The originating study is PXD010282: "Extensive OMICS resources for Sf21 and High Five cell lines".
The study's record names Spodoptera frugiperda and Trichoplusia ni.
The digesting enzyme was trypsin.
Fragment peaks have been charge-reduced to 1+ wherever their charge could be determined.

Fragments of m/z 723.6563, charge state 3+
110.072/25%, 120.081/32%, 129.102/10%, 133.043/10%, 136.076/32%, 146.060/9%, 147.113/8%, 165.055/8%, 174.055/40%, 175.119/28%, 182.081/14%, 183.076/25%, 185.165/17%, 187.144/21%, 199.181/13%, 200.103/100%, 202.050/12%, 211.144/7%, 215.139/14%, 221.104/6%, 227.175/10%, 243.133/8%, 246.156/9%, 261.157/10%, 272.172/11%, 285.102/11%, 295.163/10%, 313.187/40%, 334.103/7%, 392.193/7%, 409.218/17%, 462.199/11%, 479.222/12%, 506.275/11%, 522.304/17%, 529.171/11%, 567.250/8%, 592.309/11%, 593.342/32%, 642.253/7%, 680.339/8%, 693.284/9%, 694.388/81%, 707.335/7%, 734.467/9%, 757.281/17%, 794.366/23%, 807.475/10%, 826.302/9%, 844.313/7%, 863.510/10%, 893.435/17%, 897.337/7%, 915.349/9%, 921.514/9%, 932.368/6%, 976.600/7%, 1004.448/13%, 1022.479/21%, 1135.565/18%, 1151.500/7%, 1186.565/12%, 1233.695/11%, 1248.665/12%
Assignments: imm(H) at 110.072, imm(Y) at 136.076, y1 at 175.119, b2-CH4SO at 221.104, y2 at 246.156, b2 at 285.102, y3-NH3 at 392.193, y3 at 409.218, y4 at 522.304, b4 at 529.171, y5 at 593.342, b5 at 642.253, b6-CH4SO at 693.284, y6 at 694.388, b6 at 757.281, y7 at 807.475, b7-H2O at 826.302, b7 at 844.313, b8-H2O at 897.337, b8 at 915.349, y8 at 921.514
Possible peptides:
1. HM[Oxidation]EDLDSAW[Dioxidation]DNITALYAR (probable, 85%)
Elemental formula: C92H137N25O34S
Precursor error: -0.5 ppm
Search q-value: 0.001
Neutral mass: 2167.947 Da
Stretches of unproven order: H1-M2, E3-D4, W9-D10